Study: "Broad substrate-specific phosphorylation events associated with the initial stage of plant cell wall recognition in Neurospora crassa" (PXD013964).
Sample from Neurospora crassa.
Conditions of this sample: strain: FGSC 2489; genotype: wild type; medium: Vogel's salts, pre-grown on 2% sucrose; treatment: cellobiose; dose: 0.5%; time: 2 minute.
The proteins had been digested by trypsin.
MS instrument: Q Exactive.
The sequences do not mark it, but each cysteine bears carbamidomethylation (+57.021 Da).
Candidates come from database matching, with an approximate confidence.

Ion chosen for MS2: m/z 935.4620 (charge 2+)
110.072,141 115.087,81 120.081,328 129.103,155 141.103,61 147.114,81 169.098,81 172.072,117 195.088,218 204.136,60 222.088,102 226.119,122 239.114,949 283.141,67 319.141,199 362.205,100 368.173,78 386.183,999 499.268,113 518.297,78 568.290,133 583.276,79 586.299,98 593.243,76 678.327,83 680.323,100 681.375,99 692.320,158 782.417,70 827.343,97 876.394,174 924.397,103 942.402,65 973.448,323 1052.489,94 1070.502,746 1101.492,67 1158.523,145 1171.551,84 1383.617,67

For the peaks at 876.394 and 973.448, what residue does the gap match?
The residue matching the gap of 97.054 is proline (P), residue mass 97.053.

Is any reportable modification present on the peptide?
Modifications to report: none.

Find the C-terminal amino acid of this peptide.
Residue: lysine (K).

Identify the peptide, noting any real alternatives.
THFISLTPPPSVSDEDK
Confidence: secure
Alternatives: none in contention

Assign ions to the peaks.
110.072  imm H
120.081  imm F
129.103  y_1-H2O
147.114  y_1
239.114  b_2
368.173  b_3-H2O
386.183  b_3
499.268  b_4
568.290  b_5-H2O
583.276  internal PPSVSD
586.299  b_5
593.243  y_5
681.375  b_6-H2O
782.417  b_7-H2O
876.394  y_8
973.448  y_9
1052.489  y_10-H2O
1070.502  y_10
1171.551  y_11